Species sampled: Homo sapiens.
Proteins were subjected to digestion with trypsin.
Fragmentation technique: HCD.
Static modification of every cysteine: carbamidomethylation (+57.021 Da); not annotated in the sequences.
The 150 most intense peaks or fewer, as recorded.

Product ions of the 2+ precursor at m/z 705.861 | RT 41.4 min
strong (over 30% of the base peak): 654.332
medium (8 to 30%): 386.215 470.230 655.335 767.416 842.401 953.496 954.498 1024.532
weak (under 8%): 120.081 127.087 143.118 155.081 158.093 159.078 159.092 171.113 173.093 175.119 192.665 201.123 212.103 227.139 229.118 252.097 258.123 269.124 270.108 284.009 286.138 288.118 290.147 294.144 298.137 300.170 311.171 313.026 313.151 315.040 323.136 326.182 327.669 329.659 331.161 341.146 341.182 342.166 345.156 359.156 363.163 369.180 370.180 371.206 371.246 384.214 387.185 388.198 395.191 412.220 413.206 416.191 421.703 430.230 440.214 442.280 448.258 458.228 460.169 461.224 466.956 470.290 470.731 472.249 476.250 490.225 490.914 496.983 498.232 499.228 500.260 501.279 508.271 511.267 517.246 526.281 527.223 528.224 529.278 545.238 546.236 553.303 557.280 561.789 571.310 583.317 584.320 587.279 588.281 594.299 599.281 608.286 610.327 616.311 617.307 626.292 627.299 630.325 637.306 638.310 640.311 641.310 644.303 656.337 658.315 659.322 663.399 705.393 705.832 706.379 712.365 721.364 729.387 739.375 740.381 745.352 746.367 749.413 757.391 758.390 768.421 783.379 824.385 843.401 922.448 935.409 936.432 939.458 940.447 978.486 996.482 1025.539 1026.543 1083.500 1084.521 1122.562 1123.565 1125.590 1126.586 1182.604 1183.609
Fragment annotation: PG-CO internal (127.09), PG internal (155.08), y1-NH3 (158.09), GT internal (159.08), imm(W) (159.09), TA internal (173.09), y1 (175.12), a2 (201.12), NP internal (212.10), b2 (229.12), AW internal (258.12), PGN internal (269.12), EGT-H2O internal (270.11), b3 (286.14), EGT internal (288.12), WL internal (300.17), y7 2+ (327.67), EGTA internal (359.16), b4-H2O (369.18), b4-H2O iso1 (370.18), AWL internal (371.21), y8 2+ (384.21), y4 (386.22), b4 (387.19), GTAW internal (416.19), a5 (430.23), b5-H2O (440.21), b5 (458.23), y5 (500.26), y6 (557.28), a6 (616.31), b6-H2O (626.29), b6-H2O iso1 (627.30), y7-NH3 (637.31), y7-NH3 iso1 (638.31), b6 (644.30), y7 (654.33), y7 iso1 (655.34), y7 iso2 (656.34), b7-H2O (739.38), b7-H2O iso1 (740.38), b7 (757.39), b7 iso1 (758.39), y8 (767.42), y8 iso1 (768.42), y9 (953.50), y9 iso1 (954.50), y10 (1024.53), y10 iso1 (1025.54), y10 iso2 (1026.54), b11 (1122.56), b11 iso1 (1123.57), y11 (1125.59), y11 iso1 (1126.59), y12 (1182.60), y12 iso1 (1183.61)
Putative peptide: VEGTAWLPGNPGGR
Posterior probability: 99%
Modifications: none
Chemical formula: C62H95N19O19
Cleavages seen: 11 of 13
Protein's organism: Homo sapiens
Observed mass: 1409.707 Da